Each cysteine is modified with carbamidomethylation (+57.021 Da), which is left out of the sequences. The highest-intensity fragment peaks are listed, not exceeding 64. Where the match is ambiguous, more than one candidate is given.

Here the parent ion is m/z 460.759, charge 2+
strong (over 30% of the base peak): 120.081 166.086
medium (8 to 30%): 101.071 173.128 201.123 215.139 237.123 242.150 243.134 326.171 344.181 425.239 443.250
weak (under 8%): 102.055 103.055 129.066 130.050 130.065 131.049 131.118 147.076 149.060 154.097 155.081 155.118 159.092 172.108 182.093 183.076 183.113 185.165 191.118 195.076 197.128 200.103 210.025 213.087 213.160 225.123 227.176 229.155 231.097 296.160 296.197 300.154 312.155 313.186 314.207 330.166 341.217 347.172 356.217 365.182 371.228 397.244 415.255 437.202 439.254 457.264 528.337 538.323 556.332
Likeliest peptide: LETVIQAF
Certainty: 0.99
Mods: none | Formula: C43H69N9O13 | Share of listed intensity explained: 87% | Bonds covered: 6 of 7 | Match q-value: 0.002 | Protein match: Uncharacterized protein (Synpcc7942_0013, Q31SC4) | Position in protein: 167-174 | Species: Synechococcus elongatus | Precursor neutral mass: 919.503 Da | Stretches of unproven order: L1-E2
Fragment annotation: 166.09 y1 | 237.12 y2 | 365.18 y3 | 243.13 b2 | 344.18 b3 | 443.25 b4 | 556.33 b5 | 347.17 y3-H2O | 225.12 b2-H2O | 326.17 b3-H2O | 425.24 b4-H2O | 538.32 b5-H2O | 215.14 a2 | 415.26 a4 | 528.34 a5 | 172.11 internal QA-CO | 173.13 internal TV-CO | 183.11 internal TV-H2O | 185.17 internal VI-CO | 200.10 internal QA | 201.12 internal TV | 213.09 internal ET-H2O | 213.16 internal VI | 231.10 internal ET | 242.15 internal IQ | 296.20 internal TVI-H2O | 312.16 internal ETV-H2O | 313.19 internal IQA | 314.21 internal TVI | 330.17 internal ETV | 341.22 internal VIQ | 101.07 immonium Q | 102.06 immonium E | 120.08 immonium F

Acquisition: Species of origin: Synechococcus elongatus PCC 7942 = FACHB-805. Conditions of this sample: strain: PCC 7942; material: isolated thylakoid membranes; genotype: wild type; medium: BG11; treatment: growth light (40 µmol photons m-2 s-1); time: 14 days. The digestion used trypsin. The instrument used was Q Exactive.